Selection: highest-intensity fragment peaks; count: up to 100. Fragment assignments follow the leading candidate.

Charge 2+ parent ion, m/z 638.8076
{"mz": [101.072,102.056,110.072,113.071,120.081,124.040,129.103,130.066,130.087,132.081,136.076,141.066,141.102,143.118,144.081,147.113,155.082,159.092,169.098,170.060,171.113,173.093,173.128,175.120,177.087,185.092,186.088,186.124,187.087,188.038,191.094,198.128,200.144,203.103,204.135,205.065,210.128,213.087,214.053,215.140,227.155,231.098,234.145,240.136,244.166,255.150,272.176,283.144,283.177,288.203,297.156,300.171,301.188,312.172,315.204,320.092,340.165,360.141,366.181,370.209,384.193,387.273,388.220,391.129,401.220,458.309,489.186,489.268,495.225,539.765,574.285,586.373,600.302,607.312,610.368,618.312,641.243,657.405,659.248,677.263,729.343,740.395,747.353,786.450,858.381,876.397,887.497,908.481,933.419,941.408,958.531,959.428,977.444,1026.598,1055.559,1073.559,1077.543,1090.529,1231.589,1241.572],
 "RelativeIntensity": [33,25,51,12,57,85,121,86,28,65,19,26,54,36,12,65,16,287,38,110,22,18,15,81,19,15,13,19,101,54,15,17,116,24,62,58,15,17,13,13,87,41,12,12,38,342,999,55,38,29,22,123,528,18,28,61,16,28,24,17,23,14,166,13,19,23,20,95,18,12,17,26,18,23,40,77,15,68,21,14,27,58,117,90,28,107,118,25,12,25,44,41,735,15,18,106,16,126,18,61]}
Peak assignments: y1 +K 147.11; y2 +G 204.14; y3 +P 301.19; y4 +S 388.22; y5 +T 489.27; y6 +E 618.31; y7 +E 747.35; y8 +E 876.40; y9 +T 977.44; y10 +I 1090.53; b2 +WI 300.17; b3 +T 401.22; y1-H2O 129.10; y1-NH3 130.09; y2-H2O 186.12; y3-H2O 283.18; y4-H2O 370.21; y6-H2O 600.30; y7-H2O 729.34; y8-H2O 858.38; y9-H2O 959.43; a2 272.18; PG internal 155.08; SP internal 185.09; TE-CO internal 203.10; TE-H2O internal 213.09; IT internal 215.14; TE internal 231.10; TEE internal 360.14; TEEE internal 489.19; immonium E 102.06; immonium W 159.09
Plausible peptides:
  WITEEETSPGK 99%
Mods: none
Monoisotopic mass: 1275.5983 Da
Precursor mass error: +1.8 ppm
Intensity explained: 58%
Backbone bonds with an ion: 10 of 10
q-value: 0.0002
From protein: GNAT family N-acetyltransferase (SRIMR7_22865, A0ABY3Z4W9)
Protein positions: 86-96
Species: Streptomyces rimosus
Residues whose order the peaks leave open: none

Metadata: The sample originates from Streptomyces rimosus subsp. rimosus. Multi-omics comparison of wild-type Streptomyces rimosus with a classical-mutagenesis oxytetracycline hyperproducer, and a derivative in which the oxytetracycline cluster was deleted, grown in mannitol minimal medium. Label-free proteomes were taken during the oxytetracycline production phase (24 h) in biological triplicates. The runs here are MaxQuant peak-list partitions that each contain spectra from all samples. Experimental condition: material: cells. Protease used: trypsin. Instrument used: Q Exactive HF. Peaks come from MaxQuant's processed lists, in which most multiply charged fragments are given as 1+.